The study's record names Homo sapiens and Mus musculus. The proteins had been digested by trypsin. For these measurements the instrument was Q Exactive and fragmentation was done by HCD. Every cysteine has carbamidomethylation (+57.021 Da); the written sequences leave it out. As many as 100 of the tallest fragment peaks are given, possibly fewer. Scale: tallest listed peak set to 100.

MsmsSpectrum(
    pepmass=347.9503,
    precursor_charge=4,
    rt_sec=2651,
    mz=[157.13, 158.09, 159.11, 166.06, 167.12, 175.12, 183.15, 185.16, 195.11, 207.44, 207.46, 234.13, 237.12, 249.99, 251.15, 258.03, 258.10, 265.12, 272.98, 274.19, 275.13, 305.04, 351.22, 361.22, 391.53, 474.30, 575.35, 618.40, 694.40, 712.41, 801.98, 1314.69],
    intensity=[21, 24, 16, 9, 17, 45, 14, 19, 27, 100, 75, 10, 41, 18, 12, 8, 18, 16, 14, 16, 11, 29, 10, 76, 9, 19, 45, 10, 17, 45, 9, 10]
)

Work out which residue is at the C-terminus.
Arginine (R).

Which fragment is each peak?
158.09 a2 | 175.12 y1 | 274.19 y2 | 361.22 y3 | 474.30 y4 | 575.35 y5 | 694.40 y6-H2O | 712.41 y6

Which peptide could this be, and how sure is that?
1) NALGAIHHTISVR	99%

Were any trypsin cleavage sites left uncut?
No site was missed.

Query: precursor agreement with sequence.
The m/z should be 347.9494 in theory, so the error is +2.6 ppm.

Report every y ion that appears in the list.
y1, y2, y3, y4, y5 and y6.